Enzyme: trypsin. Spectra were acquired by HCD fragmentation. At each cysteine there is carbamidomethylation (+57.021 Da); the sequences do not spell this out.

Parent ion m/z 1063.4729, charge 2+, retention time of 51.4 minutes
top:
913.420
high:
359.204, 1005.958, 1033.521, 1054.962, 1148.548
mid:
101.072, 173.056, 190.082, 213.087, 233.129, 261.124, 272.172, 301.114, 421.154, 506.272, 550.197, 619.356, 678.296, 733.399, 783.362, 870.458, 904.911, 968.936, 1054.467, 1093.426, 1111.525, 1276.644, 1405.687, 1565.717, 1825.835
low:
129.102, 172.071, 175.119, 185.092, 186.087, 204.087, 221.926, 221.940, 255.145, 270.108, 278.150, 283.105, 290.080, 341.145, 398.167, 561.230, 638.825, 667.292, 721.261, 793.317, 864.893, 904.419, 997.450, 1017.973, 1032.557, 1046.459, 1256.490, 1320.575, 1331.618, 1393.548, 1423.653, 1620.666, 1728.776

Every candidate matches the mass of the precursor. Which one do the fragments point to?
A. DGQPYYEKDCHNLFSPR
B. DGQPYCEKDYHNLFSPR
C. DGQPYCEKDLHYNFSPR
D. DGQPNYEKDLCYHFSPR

Choose B, DGQPYCEKDYHNLFSPR. In terms of matched b and y ions, the counts are 21 for A, 28 for B, 23 for C and 14 for D.

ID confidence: 99%
Assigned peaks: 101.072 immonium Q; 173.056 b(2); 175.119 y(1); 185.092 int. SP; 186.087 int. GQ; 233.129 int. PY-CO; 255.145 y(2)-NH3; 261.124 int. PY; 272.172 y(2); 283.105 b(3)-H2O; 290.080 int. CE; 301.114 b(3); 359.204 y(3); 398.167 b(4); 421.154 int. PYC; 506.272 y(4); 550.197 int. PYCE; 561.230 b(5); 619.356 y(5); 638.825 y(10)++; 678.296 int. PYCEK; 721.261 b(6); 733.399 y(6); 783.362 y(12)++; 793.317 int. PYCEKD; 864.893 y(13)++; 870.458 y(7); 904.419 y(14)-H2O++; 904.911 y(14)-NH3++; 913.420 y(14)++; 968.936 y(15)-NH3++; 997.450 y(16)-NH3++; 1005.958 y(16)++; 1033.521 y(8); 1054.467 precursor-H2O++; 1054.962 precursor-NH3++; 1093.426 b(9); 1148.548 y(9); 1256.490 b(10); 1276.644 y(10); 1393.548 b(11); 1405.687 y(11); 1565.717 y(12); 1620.666 b(13); 1728.776 y(13); 1825.835 y(14)